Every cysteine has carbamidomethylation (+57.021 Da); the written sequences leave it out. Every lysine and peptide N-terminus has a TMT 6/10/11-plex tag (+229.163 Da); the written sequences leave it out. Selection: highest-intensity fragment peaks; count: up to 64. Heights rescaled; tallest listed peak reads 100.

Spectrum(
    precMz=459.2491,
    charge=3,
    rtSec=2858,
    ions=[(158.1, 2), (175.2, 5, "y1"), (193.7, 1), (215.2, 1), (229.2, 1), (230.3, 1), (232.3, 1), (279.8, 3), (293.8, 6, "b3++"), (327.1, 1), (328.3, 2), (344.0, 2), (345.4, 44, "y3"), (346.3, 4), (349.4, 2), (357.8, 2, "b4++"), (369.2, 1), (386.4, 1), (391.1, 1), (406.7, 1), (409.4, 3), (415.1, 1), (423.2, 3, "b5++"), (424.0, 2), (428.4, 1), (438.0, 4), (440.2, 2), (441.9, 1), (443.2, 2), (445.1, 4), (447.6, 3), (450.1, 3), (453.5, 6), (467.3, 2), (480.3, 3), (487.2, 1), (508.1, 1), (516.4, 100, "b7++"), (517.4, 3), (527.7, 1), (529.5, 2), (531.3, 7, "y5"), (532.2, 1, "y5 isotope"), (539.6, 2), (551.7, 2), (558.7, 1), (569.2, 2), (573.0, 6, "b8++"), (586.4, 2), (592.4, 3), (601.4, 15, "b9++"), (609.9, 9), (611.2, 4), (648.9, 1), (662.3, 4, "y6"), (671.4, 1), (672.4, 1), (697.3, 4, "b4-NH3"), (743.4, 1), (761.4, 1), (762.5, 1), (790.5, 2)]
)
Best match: RAEQMADLGR
Est. probability: 0.99
Runners-up: -
Modified residues: only the fixed ones | Formula: C53[13C]4H99N18[15N]O18S | Calculated mass: 1374.7241 Da | Precursor error: +1.0 ppm | Intensity explained: 65% | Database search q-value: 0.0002 | From protein: CDK5 regulatory subunit-associated protein 3 (PAPYR_170, A0ABQ8UWW2) | Location: 510-519 | Order taken from the database: R1-E3, A6-D7

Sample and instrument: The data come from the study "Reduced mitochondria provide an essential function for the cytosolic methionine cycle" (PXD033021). Species sampled: Paratrimastix pyriformis. Digestion: trypsin. Peptides were fragmented with CID and the spectra were recorded on Orbitrap Fusion. Low-resolution MS/MS; allow 0.5 m/z on fragment masses.